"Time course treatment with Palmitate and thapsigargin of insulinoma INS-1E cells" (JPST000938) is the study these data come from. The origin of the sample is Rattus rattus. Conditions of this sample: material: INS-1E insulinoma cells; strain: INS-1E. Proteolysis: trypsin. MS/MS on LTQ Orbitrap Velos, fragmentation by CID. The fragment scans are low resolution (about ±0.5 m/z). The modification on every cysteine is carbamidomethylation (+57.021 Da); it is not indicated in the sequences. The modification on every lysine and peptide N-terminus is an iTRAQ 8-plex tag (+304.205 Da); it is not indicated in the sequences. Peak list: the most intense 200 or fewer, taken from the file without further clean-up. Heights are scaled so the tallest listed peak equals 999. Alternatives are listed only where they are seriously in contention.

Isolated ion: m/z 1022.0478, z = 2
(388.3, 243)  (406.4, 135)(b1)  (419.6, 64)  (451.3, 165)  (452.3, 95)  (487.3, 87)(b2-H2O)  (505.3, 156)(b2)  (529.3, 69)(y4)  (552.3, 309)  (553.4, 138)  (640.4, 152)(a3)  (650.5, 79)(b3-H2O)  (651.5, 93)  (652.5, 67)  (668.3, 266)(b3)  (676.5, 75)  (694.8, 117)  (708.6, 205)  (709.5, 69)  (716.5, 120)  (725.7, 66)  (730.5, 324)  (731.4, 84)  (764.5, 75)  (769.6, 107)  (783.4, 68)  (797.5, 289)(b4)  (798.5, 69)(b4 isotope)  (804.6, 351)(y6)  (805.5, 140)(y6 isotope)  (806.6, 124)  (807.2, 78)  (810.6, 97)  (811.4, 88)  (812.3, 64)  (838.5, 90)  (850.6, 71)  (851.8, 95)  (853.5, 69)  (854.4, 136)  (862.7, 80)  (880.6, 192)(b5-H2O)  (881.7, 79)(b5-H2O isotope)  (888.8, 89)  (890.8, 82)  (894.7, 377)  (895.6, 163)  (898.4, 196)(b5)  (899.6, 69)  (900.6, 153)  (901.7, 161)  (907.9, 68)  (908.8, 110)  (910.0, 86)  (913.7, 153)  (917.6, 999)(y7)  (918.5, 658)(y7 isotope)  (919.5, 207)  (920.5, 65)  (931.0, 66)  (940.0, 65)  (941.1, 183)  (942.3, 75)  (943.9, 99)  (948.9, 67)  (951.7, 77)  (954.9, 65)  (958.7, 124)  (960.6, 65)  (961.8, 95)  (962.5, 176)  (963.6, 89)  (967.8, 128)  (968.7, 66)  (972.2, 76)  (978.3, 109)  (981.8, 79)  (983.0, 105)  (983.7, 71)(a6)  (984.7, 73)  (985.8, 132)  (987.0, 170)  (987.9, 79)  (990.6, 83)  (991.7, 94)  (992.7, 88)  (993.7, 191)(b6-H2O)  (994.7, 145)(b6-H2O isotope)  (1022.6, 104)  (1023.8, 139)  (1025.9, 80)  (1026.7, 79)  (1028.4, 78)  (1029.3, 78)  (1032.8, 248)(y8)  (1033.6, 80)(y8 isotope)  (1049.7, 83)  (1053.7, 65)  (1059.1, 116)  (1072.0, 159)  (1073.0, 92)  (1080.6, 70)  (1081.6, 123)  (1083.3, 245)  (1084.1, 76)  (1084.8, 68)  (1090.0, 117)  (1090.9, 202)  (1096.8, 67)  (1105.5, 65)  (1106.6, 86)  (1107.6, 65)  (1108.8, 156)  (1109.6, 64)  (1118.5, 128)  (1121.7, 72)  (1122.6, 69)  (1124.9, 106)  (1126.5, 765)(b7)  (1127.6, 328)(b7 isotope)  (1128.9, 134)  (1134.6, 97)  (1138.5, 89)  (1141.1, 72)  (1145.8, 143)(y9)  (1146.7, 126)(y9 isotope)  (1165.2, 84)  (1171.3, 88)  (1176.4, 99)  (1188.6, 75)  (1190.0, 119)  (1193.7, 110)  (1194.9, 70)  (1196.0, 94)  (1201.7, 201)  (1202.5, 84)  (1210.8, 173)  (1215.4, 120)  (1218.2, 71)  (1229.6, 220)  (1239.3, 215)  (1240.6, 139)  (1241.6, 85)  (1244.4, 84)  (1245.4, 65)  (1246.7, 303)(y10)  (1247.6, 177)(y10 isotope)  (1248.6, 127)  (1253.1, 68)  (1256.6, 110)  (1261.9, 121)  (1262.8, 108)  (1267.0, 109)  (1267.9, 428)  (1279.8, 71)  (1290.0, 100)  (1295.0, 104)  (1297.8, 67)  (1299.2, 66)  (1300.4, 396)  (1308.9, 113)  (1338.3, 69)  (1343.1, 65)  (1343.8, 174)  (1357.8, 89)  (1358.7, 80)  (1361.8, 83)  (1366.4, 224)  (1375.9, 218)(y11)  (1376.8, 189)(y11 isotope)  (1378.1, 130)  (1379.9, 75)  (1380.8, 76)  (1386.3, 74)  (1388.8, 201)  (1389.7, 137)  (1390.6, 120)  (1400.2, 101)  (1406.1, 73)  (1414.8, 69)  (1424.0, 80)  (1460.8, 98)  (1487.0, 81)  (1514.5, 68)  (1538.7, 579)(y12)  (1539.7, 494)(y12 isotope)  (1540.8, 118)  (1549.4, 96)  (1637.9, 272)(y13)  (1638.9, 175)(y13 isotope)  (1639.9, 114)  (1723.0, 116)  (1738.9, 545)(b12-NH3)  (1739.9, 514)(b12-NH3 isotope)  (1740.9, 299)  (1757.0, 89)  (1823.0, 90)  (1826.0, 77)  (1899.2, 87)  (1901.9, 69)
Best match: TVYETLDIGW(diox)QLLR
Confidence: 80%